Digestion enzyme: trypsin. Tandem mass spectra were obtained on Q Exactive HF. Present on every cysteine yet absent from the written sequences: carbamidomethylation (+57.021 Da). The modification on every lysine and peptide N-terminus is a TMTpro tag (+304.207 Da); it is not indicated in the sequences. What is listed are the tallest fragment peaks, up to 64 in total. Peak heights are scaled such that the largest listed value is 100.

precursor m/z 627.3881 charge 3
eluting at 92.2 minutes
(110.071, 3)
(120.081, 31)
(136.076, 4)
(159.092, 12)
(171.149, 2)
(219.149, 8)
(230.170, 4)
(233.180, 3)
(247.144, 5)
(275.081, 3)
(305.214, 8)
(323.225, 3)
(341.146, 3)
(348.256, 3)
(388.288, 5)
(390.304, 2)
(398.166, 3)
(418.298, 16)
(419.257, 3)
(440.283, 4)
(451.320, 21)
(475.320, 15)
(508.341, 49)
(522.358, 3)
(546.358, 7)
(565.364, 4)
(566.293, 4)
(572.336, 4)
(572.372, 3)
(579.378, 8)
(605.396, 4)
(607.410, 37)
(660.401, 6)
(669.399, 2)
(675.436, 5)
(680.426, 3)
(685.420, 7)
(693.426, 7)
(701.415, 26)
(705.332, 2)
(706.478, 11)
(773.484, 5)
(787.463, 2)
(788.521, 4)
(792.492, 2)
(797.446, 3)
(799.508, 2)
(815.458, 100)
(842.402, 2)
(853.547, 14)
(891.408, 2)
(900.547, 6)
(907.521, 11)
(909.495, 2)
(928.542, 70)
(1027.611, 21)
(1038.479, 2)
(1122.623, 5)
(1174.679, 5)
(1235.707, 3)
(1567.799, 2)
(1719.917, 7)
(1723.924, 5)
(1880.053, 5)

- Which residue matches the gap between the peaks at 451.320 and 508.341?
  Spacing 57.021 -> glycine (G), residue mass 57.021.

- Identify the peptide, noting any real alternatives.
  IGPENLVFVVGK
ID confidence: near certain

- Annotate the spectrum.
  120.081 [Imm-F] | 219.149 [int. VF-CO] | 247.144 [int. VF] | 305.214 [cleaved tag] | 341.146 [int. PEN] | 390.304 [a1+] | 398.166 [int. GPEN] | 418.298 [b1+] | 451.320 [y1+] | 475.320 [b2+] | 508.341 [y2+] | 572.372 [b3+] | 607.410 [y3+] | 701.415 [b4+] | 706.478 [y4+] | 787.463 [a5+] | 797.446 [b5-H2O+] | 815.458 [b5+] | 853.547 [y5+] | 900.547 [a6+] | 928.542 [b6+] | 1027.611 [b7+] | 1174.679 [b8+]

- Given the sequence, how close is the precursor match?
  theoretical_mz=627.3882; error=-0.2 ppm.

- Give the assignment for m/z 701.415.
  The ion b4+ gives the peak at m/z 701.415; it corresponds to the first 4 residues (IGPE), charge 1+.

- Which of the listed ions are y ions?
  y1, y2, y3, y4 and y5.